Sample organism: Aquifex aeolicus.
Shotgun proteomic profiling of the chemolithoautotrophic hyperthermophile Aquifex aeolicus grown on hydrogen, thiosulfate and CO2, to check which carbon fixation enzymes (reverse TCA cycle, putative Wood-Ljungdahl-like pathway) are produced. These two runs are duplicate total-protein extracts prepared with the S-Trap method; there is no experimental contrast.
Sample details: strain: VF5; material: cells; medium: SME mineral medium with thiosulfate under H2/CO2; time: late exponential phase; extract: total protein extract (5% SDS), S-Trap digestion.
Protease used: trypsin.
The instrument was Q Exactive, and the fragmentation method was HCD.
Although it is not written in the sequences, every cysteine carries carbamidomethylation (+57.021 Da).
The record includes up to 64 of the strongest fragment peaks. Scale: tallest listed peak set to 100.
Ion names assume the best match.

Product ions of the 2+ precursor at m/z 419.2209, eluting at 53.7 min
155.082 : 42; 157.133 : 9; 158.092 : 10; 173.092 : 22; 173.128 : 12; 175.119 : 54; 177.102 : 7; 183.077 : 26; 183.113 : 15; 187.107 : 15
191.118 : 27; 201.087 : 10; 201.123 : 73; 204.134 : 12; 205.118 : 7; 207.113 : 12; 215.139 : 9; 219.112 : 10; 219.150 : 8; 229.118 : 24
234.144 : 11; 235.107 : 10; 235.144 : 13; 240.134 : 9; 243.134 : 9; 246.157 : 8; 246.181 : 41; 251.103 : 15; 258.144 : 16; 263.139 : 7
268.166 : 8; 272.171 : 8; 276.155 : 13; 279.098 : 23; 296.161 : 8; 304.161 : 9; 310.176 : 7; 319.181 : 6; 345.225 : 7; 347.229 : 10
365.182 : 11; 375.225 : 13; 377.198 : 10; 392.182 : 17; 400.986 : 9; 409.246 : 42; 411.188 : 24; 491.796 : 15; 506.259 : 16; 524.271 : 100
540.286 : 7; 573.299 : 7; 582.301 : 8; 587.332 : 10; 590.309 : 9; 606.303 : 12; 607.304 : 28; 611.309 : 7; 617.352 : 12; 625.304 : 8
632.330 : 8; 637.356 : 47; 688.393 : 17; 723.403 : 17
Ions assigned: y2 +VK 246.181, y3 +Y 409.246, y4 +D 524.271, y5 +L 637.356, y5^2+ 319.181, b2 +EA 201.087, y4-18 506.259, y5-18^2+ 310.176, b2-18 183.077, b3-18 296.161, b4-18 411.188, a2 173.092, int. LDY 392.182
Interpretation: EALDYVK (good)
Mods: none; Molecular formula: C38H60N8O13; Calculated mass: 836.4280 Da; Intensity explained: 33%; Cleavages seen: 4 of 6; Source protein: Adenylosuccinate synthetase (purA, O67321); Location: 390-396; Measured neutral mass: 836.427 Da; Residues whose order the peaks leave open: E1-A2, V6-K7